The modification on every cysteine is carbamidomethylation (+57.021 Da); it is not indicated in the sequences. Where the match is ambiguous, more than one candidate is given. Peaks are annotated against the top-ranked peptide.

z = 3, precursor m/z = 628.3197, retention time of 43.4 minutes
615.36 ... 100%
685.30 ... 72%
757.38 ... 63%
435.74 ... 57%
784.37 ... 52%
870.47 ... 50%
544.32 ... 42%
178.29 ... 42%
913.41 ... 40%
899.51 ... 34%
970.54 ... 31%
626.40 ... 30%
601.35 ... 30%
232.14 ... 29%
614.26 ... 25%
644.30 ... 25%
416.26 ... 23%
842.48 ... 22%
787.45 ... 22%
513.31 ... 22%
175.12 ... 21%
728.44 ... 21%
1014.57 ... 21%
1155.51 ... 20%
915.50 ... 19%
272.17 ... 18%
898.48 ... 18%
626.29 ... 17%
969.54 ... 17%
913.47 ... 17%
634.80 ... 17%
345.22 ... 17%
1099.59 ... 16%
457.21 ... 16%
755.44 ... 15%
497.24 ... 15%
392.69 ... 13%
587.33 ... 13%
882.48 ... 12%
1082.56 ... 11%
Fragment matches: 175.12 is y1 | 232.14 is y2 | 345.22 is y3 | 416.26 is y4 | 544.32 is y5 | 615.36 is y6 | 728.44 is y7 | 842.48 is y8 | 899.51 is y9 | 970.54 is y10 | 1099.59 is y11 | 614.26 is b5 | 685.30 is b6 | 784.37 is b7 | 392.69 is b7(2+) | 913.41 is b8 | 457.21 is b8(2+) | 1155.51 is b11 | 634.80 is b12(2+) | 882.48 is y9-NH3 | 1082.56 is y11-NH3 | 626.29 is b12-NH3(2+)
Candidate: HTM[Oxidation]DIAVEAGNLAQAIGR [firm, 99%]
Modified residues: oxidation on M3 | Molecular formula: C78H131N25O27S | Monoisotopic mass: 1881.9367 Da | Intensity explained: 57% | From protein: Transcription termination/antitermination protein NusA (nusA, P0AFF8) | Protein positions: 303-320 | Precursor neutral mass: 1881.937 Da | Order taken from the database: H1-I5

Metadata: Origin (species): Escherichia coli. Anti-FLAG pulldown with TEV elution; sulfo-SDA crosslinking (50-1000 µM) with UV stimulation at 365 nm; LysC/trypsin digestion; Superdex peptide SEC fractionation; nanoLC on 50 cm EASY-Spray C18; Orbitrap Fusion Lumos DDA with HCD; xiSEARCH. Protease used: trypsin. MS used: Orbitrap Fusion Lumos.